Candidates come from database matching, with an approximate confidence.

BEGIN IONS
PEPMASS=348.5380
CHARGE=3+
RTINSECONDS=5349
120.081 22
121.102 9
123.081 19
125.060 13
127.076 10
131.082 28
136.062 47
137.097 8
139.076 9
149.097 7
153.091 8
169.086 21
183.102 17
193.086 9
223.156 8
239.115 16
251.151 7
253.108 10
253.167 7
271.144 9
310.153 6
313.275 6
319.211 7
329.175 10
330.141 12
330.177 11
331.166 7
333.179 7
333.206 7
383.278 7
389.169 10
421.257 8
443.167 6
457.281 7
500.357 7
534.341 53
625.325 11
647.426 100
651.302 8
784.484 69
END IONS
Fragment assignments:
421.257 → y3 +RVF
534.341 → y4 +L
647.426 → y5 +L
784.484 → y6 +H
131.082 → a2
223.156 → HL-CO internal
239.115 → TH internal
251.151 → HL internal
310.153 → ATH internal
383.278 → LLR internal
120.081 → immonium F
Potential peptides:
  SATHLLRVF, 99%
Modifications: none | Theoretical neutral mass: 1042.5924 Da | Precursor error: -0.2 ppm | Bonds covered: 4 of 8 | Order not shown by the fragments: S1-T3, R7-F9

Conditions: This one is from Homo sapiens. The sample: material: lung tumor tissue; clinical group: non-small cell lung carcinoma; extract: MHC class I immunoprecipitation (W6/32), eluted peptides. These peptides were analyzed without prior protease digestion. Data acquired on orbitrap.